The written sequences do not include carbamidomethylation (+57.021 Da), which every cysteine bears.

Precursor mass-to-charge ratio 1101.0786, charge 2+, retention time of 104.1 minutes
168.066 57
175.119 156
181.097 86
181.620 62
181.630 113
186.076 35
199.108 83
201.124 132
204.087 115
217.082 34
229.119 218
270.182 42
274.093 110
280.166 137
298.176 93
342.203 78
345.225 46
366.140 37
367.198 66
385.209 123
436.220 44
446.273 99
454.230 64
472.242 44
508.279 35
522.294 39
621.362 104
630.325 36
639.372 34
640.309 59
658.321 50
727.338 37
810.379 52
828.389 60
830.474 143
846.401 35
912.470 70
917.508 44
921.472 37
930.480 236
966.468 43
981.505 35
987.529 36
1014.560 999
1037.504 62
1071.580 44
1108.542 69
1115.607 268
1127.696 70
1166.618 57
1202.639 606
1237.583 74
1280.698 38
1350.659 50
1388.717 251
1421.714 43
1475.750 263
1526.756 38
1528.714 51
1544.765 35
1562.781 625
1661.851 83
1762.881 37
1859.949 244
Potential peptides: {"DLLPTVSSWSTPSPSSLTGLR": 0.99}
Molecular formula: C97H157N25O33
Calculated monoisotopic mass: 2200.1376 Da
Bonds covered: 14 of 20
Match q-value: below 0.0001
Peaks accounted for:
| m/z | ion |
|---|---|
| 175.12 | y1 |
| 181.10 | internal PT-H2O |
| 199.11 | internal PT |
| 201.12 | a2 |
| 229.12 | b2 |
| 280.17 | internal PTV-H2O |
| 298.18 | internal PTV |
| 342.20 | b3 |
| 345.23 | y3 |
| 385.21 | internal PTVS |
| 446.27 | y4 |
| 472.24 | internal PTVSS |
| 522.29 | b5-H2O |
| 621.36 | b6-H2O |
| 639.37 | b6 |
| 658.32 | internal PTVSSW |
| 830.47 | y8 |
| 917.51 | y9 |
| 921.47 | y18-H2O++ |
| 930.48 | y18++ |
| 981.51 | b9-H2O |
| 1014.56 | y10 |
| 1115.61 | y11 |
| 1202.64 | y12 |
| 1388.72 | y13 |
| 1475.75 | y14 |
| 1544.77 | y15-H2O |
| 1562.78 | y15 |
| 1661.85 | y16 |
| 1859.95 | y18 |

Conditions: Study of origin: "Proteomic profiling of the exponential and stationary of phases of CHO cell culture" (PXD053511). The sample was obtained from Cricetulus griseus. Sample conditions: strain: CHO-K1GS (non-antibody producing); material: cell pellet; medium: CD FortiCHO with 4 mM L-glutamine; treatment: cycloheximide before harvest; dose: 100 µg/ml for 5 min; time: 96 h (exponential phase). Digestion enzyme: trypsin. Instrument: Orbitrap Eclipse; fragmentation: HCD.